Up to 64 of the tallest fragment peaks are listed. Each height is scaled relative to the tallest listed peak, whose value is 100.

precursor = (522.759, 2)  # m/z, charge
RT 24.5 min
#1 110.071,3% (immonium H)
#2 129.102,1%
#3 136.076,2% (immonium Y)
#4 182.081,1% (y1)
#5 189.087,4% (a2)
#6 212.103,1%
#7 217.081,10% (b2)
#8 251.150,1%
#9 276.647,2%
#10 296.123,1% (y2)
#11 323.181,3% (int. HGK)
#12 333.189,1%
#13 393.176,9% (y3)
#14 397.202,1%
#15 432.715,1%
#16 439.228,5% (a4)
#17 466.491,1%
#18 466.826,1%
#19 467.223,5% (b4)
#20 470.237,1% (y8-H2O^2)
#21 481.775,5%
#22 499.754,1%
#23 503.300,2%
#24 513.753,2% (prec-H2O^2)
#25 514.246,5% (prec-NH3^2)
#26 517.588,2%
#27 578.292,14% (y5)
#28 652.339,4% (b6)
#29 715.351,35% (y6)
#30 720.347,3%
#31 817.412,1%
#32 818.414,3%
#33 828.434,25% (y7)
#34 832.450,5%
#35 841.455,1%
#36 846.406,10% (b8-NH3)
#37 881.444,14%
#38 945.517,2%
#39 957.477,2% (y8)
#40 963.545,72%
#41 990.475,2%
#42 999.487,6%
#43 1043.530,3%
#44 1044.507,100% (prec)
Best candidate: SELHGKPNY (secure, 99%)
Modifications: none | Monoisotopic mass: 1043.5036 Da | Intensity explained: 65% | Taxon: Homo sapiens | Neutral mass: 1043.503 Da | Order not shown by the fragments: G5-K6

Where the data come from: Sample: Homo sapiens. Sample conditions: strain: C8166; material: T cell line cells; treatment: HIV-1 IIIB infection; extract: HLA class I-bound peptides (W6/32 immunoprecipitation). Data were acquired on peptides that had not been treated with a protease. What were the spectra measured on? Orbitrap Fusion Lumos.